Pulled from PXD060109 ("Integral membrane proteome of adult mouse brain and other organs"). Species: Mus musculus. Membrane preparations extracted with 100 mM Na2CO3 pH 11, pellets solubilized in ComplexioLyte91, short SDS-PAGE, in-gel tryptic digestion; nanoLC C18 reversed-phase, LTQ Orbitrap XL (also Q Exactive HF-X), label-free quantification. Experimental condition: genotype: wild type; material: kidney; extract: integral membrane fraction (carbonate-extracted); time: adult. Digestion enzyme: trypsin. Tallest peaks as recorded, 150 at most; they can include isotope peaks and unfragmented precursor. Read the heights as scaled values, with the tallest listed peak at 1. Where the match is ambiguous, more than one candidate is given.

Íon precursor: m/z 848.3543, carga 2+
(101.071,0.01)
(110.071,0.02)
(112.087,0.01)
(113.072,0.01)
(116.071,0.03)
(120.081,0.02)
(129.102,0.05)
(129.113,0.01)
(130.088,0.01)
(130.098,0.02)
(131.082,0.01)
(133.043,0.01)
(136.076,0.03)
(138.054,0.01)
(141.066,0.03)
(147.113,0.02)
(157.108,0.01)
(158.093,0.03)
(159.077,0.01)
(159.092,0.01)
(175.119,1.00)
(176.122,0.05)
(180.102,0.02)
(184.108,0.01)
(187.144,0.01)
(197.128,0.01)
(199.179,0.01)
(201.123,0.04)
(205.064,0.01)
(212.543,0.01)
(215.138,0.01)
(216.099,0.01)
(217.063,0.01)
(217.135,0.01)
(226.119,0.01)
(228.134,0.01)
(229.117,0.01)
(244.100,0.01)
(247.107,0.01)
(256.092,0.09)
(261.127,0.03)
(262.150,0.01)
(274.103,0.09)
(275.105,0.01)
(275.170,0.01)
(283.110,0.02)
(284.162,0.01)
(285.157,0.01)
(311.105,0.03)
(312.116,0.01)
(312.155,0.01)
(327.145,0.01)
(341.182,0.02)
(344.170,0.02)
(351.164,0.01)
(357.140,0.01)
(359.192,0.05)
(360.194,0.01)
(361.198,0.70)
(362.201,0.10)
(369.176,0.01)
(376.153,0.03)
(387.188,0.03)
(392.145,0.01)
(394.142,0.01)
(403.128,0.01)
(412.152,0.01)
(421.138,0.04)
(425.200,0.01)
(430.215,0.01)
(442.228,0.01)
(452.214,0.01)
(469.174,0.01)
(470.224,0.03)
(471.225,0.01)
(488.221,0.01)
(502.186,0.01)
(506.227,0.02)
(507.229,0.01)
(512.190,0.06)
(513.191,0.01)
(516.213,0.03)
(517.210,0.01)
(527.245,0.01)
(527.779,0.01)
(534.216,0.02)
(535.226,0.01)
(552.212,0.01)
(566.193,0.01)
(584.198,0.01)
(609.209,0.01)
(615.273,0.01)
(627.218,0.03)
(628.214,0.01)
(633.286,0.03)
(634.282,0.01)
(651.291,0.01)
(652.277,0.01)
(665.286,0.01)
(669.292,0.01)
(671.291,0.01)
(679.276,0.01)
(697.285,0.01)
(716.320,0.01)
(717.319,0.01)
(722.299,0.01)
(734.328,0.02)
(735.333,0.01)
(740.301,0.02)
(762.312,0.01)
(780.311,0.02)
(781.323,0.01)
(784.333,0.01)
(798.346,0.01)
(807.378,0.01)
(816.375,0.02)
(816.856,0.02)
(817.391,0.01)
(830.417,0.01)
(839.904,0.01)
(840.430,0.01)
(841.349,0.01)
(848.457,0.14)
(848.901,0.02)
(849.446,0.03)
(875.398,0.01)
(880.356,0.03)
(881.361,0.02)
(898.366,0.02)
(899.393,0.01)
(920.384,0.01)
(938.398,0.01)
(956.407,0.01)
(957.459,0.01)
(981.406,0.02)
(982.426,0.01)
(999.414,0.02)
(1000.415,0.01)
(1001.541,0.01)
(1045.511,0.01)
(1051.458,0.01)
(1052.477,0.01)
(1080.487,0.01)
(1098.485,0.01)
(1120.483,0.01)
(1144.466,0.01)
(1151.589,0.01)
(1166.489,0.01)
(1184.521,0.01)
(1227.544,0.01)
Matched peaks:
m/z 175.119: y1
m/z 361.198: y2
m/z 512.190: y3
m/z 627.218: y4
m/z 740.301: y5
m/z 841.349: y6
m/z 898.366: y7
m/z 999.414: y8
m/z 159.077: b2
m/z 274.103: b3
m/z 387.188: b4
m/z 534.216: b5
m/z 697.285: b6
m/z 956.407: b9
m/z 1184.521: b11
m/z 157.108: y1-H2O
m/z 158.093: y1-NH3
m/z 344.170: y2-NH3
m/z 609.209: y4-H2O
m/z 880.356: y7-H2O
m/z 981.406: y8-H2O
m/z 1144.466: y9-H2O
m/z 141.066: b2-H2O
m/z 256.092: b3-H2O
m/z 369.176: b4-H2O
m/z 470.224: b5-CH4SO
m/z 516.213: b5-H2O
m/z 633.286: b6-CH4SO
m/z 679.276: b6-H2O
m/z 938.398: b9-H2O
m/z 131.082: a2
m/z 359.192: a4
m/z 506.227: a5
m/z 669.292: a6
m/z 187.144: int(TL-CO)
m/z 197.128: int(TL-H2O)
m/z 201.123: int(DI-CO)
m/z 215.138: int(TL)
m/z 229.117: int(DI)
m/z 261.127: int(IM[Oxidation])
m/z 283.110: int(M[Oxidation]Y-CO)
m/z 311.105: int(M[Oxidation]Y)
m/z 376.153: int(DIM[Oxidation])
m/z 394.142: int(M[Oxidation]YT-H2O)
m/z 412.152: int(M[Oxidation]YT)
m/z 469.174: int(M[Oxidation]YTG)
m/z 566.193: int(LDC[Trioxidation]W)
m/z 112.087: Imm-R-NH3
m/z 129.113: Imm-R
m/z 136.076: Imm-Y
m/z 159.092: Imm-W
m/z 176.122: y1 13C
m/z 275.105: b3 13C
m/z 360.194: a4 13C
m/z 362.201: y2 13C
m/z 471.225: b5-CH4SO 13C
m/z 507.229: a5 13C
m/z 513.191: y3 13C
m/z 881.361: y7-H2O 13C
m/z 1000.415: y8 13C
Likeliest peptide: GTDIM[Oxidation]YTGTLDC[Trioxidation]WR
P(correct): 0.90
Modifications: oxidation on M5 and trioxidation on C12
Explained intensity: 74%
Bonds covered: 12 of 13